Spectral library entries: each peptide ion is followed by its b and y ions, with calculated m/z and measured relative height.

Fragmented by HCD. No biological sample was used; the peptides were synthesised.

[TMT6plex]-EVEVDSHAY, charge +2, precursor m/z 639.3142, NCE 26
picco 182.081: 2 [y1]
picco 253.118: 3 [y2]
picco 359.213: 2 [b1]
picco 390.177: 6 [y3]
picco 458.281: 2 [b2]
picco 477.209: 19 [y4]
picco 513.259: 88 [b7++]
picco 548.777: 100 [b8++]
picco 587.324: 5 [b3]
picco 592.236: 2 [y5]
picco 686.392: 4 [b4]
picco 691.305: 2 [y6]
picco 801.419: 46 [b5]
picco 888.451: 56 [b6]
picco 919.416: 1 [y8]
picco 1025.510: 4 [b7]

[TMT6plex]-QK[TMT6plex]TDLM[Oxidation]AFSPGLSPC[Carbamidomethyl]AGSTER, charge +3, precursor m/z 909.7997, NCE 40
picco 120.081: 8 [imm(F)]
picco 175.119: 17 [y1]
picco 304.162: 2 [y2]
picco 358.229: 8 [b1]
picco 405.209: 2 [y3]
picco 408.771: 2 [b3++]
picco 439.195: 4 [y8++]
picco 466.284: 100 [b4++]
picco 492.241: 2 [y4]
picco 522.826: 31 [b5++]
picco 549.263: 7 [y5]
picco 596.344: 23 [b6++]
picco 616.290: 1 [y12++]
picco 620.300: 10 [y6]
picco 631.863: 11 [b7++]
picco 705.397: 4 [b8++]
picco 715.487: 3 [b2]
picco 748.913: 3 [b9++]
picco 780.331: 7 [y7]
picco 825.950: 1 [b11++]
picco 877.383: 35 [y8]
picco 931.561: 19 [b4]
picco 964.415: 21 [y9]
picco 1044.645: 8 [b5]
picco 1077.499: 6 [y10]
picco 1134.521: 14 [y11]
picco 1191.681: 2 [b6]
picco 1231.574: 40 [y12]
picco 1262.718: 1 [b7]
picco 1318.606: 12 [y13]
picco 1465.674: 4 [y14]
picco 1536.711: 3 [y15]

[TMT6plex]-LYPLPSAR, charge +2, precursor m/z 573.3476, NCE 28
picco 175.119: 49 [y1]
picco 246.156: 4 [y2]
picco 343.254: 83 [b1]
picco 430.241: 13 [y4]
picco 506.318: 89 [b2]
picco 543.325: 6 [y5]
picco 603.370: 4 [b3]
picco 640.378: 100 [y6]
picco 716.454: 83 [b4]
picco 803.441: 86 [y7]
picco 900.539: 15 [b6]
picco 971.576: 22 [b7]